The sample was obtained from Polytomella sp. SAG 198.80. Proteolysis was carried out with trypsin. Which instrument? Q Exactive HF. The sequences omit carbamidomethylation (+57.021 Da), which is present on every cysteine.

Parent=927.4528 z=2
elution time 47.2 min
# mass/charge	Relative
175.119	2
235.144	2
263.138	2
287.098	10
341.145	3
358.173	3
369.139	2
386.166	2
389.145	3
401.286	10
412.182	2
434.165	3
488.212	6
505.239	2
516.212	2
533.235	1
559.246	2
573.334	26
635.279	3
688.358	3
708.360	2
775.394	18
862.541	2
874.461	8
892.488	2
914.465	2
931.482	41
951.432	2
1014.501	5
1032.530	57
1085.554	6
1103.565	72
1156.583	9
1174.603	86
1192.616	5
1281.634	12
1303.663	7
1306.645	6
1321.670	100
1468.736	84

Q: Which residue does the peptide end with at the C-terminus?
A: Arginine [R].

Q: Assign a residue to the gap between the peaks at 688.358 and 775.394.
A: Spacing 87.036 -> serine (S), residue mass 87.032.

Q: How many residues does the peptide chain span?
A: 18 residues long.

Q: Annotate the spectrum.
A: 175.12 is y1, 287.10 is b3, 358.17 is a4, 369.14 is b4-NH3, 386.17 is b4, 401.29 is y3, 505.24 is a5, 516.21 is b5-NH3, 533.24 is b5, 573.33 is y5, 688.36 is y6, 775.39 is y7, 874.46 is y8, 931.48 is y9, 1032.53 is y10, 1085.55 is y11-H2O, 1103.57 is y11, 1156.58 is y12-H2O, 1174.60 is y12, 1303.66 is y13-H2O, 1321.67 is y13, 1468.74 is y14

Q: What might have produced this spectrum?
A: GNDVFFAATGVSDGDLLR - confident

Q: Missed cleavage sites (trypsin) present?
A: It has none.

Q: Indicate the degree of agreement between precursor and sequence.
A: The theoretical m/z is 927.4550, which gives an error of -2.4 ppm.

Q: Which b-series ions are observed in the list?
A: b3, b4 and b5.

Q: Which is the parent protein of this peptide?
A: Fructose-bisphosphatase (PPAR00522_LOCUS13262, A0A7S0V5S2, Polytomella parva), residues 239 to 256.